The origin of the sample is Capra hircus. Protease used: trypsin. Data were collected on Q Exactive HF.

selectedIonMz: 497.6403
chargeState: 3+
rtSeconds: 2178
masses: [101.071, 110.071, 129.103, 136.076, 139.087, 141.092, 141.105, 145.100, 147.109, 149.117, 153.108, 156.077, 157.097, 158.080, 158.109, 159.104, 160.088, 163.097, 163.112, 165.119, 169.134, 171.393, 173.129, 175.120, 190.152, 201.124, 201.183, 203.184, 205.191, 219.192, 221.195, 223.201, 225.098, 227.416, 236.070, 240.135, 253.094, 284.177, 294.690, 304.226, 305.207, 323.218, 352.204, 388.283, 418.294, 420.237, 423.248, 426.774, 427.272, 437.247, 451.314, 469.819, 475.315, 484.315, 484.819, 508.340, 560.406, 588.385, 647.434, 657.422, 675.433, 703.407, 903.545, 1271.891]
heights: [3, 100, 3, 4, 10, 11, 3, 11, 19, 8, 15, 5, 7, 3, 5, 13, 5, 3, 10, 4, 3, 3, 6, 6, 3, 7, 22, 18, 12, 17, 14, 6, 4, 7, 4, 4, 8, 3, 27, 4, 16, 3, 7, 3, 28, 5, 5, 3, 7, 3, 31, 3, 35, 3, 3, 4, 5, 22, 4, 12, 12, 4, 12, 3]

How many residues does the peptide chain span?
It contains 8 residues.

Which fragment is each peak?
y1 = 451.31 | y2 = 588.39 | y2++ = 294.69 | y3 = 703.41 | y3++ = 352.20 | b1 = 418.29 | b2 = 475.32 | b4 = 675.43 | b6 = 903.55 | b4-H2O = 657.42 | a3 = 560.41 | a4 = 647.43 | int. LS-CO = 173.13 | int. LS = 201.12 | int. DH-CO = 225.10 | int. DH = 253.09 | immonium H = 110.07

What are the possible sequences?
[+304.2054]-LGLSLDHK[+304.2054]
Certainty: 98%